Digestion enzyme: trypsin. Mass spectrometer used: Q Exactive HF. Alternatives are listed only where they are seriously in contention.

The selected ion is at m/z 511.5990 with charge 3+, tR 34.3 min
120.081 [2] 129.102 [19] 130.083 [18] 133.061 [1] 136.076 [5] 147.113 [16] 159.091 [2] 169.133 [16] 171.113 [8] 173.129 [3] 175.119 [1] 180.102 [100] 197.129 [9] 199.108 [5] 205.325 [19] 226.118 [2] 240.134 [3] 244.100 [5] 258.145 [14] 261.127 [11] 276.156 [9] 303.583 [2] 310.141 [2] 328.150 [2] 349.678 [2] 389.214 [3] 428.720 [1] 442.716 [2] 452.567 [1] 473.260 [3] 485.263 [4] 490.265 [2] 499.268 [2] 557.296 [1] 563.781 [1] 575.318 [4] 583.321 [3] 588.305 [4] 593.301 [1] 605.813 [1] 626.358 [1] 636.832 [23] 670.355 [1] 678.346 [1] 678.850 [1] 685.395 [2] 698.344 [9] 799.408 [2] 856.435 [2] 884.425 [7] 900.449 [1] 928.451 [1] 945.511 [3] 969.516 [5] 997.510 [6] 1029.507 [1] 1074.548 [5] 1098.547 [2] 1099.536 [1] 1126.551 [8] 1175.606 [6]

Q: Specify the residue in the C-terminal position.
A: Lysine, symbol K.

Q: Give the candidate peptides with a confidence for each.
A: LM(+15.99)PTEVRDWLEK 99%

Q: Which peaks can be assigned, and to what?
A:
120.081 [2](n/a) 129.102 [19](y1-H2O) 130.083 [18](n/a) 133.061 [1](n/a) 136.076 [5](n/a) 147.113 [16](y1) 159.091 [2](imm(W)) 169.133 [16](n/a) 171.113 [8](n/a) 173.129 [3](n/a) 175.119 [1](n/a) 180.102 [100](n/a) 197.129 [9](b2-CH4SO) 199.108 [5](n/a) 205.325 [19](n/a) 226.118 [2](n/a) 240.134 [3](n/a) 244.100 [5](n/a) 258.145 [14](y2-H2O) 261.127 [11](b2) 276.156 [9](y2) 303.583 [2](n/a) 310.141 [2](internal PTE-H2O) 328.150 [2](internal PTE) 349.678 [2](n/a) 389.214 [3](n/a) 428.720 [1](n/a) 442.716 [2](n/a) 452.567 [1](n/a) 473.260 [3](y7 2+) 485.263 [4](n/a) 490.265 [2](precursor-CH4SO 3+) 499.268 [2](n/a) 557.296 [1](n/a) 563.781 [1](n/a) 575.318 [4](y4) 583.321 [3](internal PTEVR) 588.305 [4](y9 2+) 593.301 [1](n/a) 605.813 [1](n/a) 626.358 [1](n/a) 636.832 [23](y10 2+) 670.355 [1](n/a) 678.346 [1](n/a) 678.850 [1](n/a) 685.395 [2](n/a) 698.344 [9](internal PTEVRD) 799.408 [2](n/a) 856.435 [2](n/a) 884.425 [7](n/a) 900.449 [1](n/a) 928.451 [1](n/a) 945.511 [3](y7) 969.516 [5](n/a) 997.510 [6](n/a) 1029.507 [1](n/a) 1074.548 [5](y8) 1098.547 [2](n/a) 1099.536 [1](n/a) 1126.551 [8](n/a) 1175.606 [6](y9)

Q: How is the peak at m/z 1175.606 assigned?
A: m/z 1175.606 is identified as y9, representing the last 9 residues (TEVRDWLEK), charge 1+.

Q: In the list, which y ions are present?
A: y1, y2, y4, y7, y8, y9 and y10.

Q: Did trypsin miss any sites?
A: The count is 1, after R7.